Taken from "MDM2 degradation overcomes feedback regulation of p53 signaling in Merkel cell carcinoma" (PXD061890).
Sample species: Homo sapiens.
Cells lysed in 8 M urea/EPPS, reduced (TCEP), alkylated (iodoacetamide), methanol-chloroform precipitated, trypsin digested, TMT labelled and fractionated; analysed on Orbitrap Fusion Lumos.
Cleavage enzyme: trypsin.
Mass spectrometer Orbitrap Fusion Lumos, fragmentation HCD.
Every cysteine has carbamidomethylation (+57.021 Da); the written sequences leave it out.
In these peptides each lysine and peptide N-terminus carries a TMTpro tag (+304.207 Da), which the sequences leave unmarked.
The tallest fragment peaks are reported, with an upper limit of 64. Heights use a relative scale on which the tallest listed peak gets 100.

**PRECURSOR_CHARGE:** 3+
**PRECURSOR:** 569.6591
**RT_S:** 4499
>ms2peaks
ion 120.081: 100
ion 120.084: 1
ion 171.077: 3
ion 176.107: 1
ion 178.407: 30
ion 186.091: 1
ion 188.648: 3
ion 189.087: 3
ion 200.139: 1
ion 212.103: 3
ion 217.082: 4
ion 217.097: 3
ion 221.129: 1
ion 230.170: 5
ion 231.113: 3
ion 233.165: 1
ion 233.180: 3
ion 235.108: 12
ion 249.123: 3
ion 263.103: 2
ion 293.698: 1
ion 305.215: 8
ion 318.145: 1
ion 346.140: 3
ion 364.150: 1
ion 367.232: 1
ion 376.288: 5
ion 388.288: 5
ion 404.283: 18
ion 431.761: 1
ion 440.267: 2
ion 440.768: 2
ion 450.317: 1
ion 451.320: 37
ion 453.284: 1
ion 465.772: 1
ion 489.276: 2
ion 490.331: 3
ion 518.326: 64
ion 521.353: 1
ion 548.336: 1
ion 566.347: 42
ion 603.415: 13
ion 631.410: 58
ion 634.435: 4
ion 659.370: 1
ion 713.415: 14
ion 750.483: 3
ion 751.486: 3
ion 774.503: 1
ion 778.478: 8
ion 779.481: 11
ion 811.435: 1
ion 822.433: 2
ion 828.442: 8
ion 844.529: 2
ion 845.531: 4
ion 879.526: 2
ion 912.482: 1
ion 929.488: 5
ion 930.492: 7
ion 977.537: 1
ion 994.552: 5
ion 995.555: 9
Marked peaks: 120.08 imm(F); 518.33 b(2); 631.41 b(3); 566.35 y(2); 451.32 y(1); 404.28 b(1); 713.42 y(3); 603.42 a(3); 235.11 internal DF-CO; 828.44 y(4); 305.22 cleaved tag; 778.48 b(4); 994.55 b(6); 376.29 a(1); 929.49 y(5); 217.08 internal TD; 231.11 internal FT-H2O; 189.09 internal TD-CO; 490.33 a(2); 346.14 internal FTD-H2O; 249.12 internal FT; 750.48 a(4); 263.10 internal DF; 879.53 b(5); 364.15 internal FTD; 221.13 internal FT-CO; 548.34 y(2)-H2O
Hits:
#1 VNLFTDFDK [0.99]
Formula: C67[13C]14H125N13[15N]4O22
Calculated monoisotopic mass: 1705.9536 Da
Precursor error: +1.1 ppm
Intensity explained: 77%
Source protein: Eukaryotic translation initiation factor 3 subunit B (EIF3B, P55884)
Location: 263-271
Measured neutral mass: 1705.955 Da